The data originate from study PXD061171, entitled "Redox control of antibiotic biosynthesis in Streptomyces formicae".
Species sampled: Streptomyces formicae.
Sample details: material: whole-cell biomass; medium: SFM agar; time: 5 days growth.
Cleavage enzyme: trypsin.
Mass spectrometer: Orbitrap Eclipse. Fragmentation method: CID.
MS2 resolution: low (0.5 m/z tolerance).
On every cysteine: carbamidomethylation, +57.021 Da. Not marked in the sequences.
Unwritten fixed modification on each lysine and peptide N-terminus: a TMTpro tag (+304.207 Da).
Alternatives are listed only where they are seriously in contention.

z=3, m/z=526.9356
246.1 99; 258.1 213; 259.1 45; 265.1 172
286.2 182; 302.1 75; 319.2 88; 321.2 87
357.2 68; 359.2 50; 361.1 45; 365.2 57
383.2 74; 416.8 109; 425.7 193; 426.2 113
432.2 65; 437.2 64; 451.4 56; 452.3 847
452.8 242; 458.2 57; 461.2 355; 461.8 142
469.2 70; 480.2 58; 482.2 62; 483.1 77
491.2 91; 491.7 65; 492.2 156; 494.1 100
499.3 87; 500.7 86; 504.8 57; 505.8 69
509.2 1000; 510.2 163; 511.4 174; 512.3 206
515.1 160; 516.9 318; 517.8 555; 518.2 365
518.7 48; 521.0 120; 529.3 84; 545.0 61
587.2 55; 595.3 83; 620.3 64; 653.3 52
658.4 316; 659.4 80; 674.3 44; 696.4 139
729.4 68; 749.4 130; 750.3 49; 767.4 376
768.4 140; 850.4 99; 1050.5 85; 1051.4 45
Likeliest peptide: DAEETAEPISGR [99%]
Mods: only the fixed ones
Molecular formula: C59[13C]7H108N16[15N]2O26
Theoretical neutral mass: 1577.7858 Da
Precursor mass error: -0.5 ppm
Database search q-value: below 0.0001
Precursor neutral mass: 1577.785 Da
Residues whose order the peaks leave open: D1-A2, G11-R12
Annotation: 265.1 y5++, 302.1 y3-NH3+, 319.2 y3+, 365.2 y7++, 432.2 y4+, 452.3 b6-H2O++, 461.2 b6++, 480.2 y9++, 491.2 b2+, 511.4 y5-H2O+, 512.3 y5-NH3+, 516.9 b7-H2O++, 521.0 parent-H2O+++, 529.3 y5+, 545.0 y10++, 620.3 b3+, 658.4 y6+, 659.4 y6+ M+1, 674.3 b10++, 729.4 y7+, 749.4 b4+, 750.3 b4+ M+1, 850.4 b5+, 1050.5 b7+, 1051.4 b7+ M+1